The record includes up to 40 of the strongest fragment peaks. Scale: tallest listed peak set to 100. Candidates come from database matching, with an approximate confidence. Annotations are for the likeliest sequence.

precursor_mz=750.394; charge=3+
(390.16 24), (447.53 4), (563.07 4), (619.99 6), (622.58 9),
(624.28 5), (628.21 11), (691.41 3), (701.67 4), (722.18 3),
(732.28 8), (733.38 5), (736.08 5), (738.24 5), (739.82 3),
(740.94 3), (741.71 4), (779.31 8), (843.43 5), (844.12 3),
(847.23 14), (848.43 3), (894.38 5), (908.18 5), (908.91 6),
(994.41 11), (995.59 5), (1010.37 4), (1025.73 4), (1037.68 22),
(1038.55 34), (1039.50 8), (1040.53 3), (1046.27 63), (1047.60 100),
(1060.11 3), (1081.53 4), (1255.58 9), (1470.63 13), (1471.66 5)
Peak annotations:
* 779.31 = y4+
* 390.16 = y4++
* 894.38 = y5+
* 1255.58 = y8+
* 628.21 = y8++
* 701.67 = y9++
* 844.12 = y12++
* 908.91 = y13++
* 847.23 = b5+
* 994.41 = b6+
* 1470.63 = b10+
* 1037.68 = b13++
* 995.59 = b6+ isotope
* 1471.66 = b10+ isotope
Candidate: [TMTpro]-EEGLNFPTYDGK[TMTpro]DR (99%)
Modifications: a TMTpro tag on the N-terminus and a TMTpro tag on K12 | Elemental formula: C87[13C]14H155N21[15N]4O32 | Intensity explained: 32% | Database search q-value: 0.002 | Protein: Calsequestrin-2 (CASQ2, O14958) | Specificity: one end was not made by the enzyme | Order not fixed by the main ion series: G3-N5, P7-Y9, G11-D13

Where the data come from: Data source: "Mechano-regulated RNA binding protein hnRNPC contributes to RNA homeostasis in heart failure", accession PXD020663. Source organism: Homo sapiens. The study asks how extracellular matrix remodelling in heart failure changes the RNA-binding protein hnRNPC, its localisation to the sarcomeric Z-disk, and alternative splicing. The proteomics part uses hnRNPC immunoprecipitation and TMT-labelled quantitative proteomics. For digestion, trypsin was used. The measurements used Orbitrap Fusion Lumos as the mass spectrometer and CID for fragmentation. Fragment m/z values are accurate only to about 0.5.